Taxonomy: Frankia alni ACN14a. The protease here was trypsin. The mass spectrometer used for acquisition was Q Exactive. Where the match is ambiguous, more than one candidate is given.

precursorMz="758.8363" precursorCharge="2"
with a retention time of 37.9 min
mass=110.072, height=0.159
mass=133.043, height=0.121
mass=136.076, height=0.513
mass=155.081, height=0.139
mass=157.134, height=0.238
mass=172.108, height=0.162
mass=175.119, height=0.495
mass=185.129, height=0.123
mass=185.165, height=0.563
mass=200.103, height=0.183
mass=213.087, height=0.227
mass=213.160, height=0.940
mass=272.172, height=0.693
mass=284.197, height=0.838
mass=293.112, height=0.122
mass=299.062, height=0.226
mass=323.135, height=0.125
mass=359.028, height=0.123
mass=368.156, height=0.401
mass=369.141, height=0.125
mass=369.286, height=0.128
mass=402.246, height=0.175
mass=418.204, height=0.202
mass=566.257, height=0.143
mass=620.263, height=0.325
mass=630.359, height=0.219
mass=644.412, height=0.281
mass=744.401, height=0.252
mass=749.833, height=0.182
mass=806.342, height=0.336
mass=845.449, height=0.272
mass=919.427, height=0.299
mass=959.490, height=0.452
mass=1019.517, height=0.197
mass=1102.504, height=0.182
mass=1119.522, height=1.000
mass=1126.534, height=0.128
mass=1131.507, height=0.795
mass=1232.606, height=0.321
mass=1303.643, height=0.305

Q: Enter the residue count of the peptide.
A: It contains 13 residues.

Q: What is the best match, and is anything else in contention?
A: QAADPDLWSDQDR (confidence 0.99)

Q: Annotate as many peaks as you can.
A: {"a2": 172.108, "y1": 175.119, "b2": 200.103, "b4-H2O": 368.156, "b4-NH3": 369.141, "y3": 418.204, "y9 2+": 566.257, "y5": 620.263, "precursor-H2O 2+": 749.833, "y6": 806.342, "y7": 919.427, "y9": 1131.507}
Probable co-eluting peptide: VLAIC[Carbamidomethyl]NTNGSTIPR (2+), giving b2 213.160, y2 272.172, b3 284.197, y6 630.359, y7 744.401, y8 845.449, y9 959.490, y10 1119.522, y11 1232.606, y12 1303.643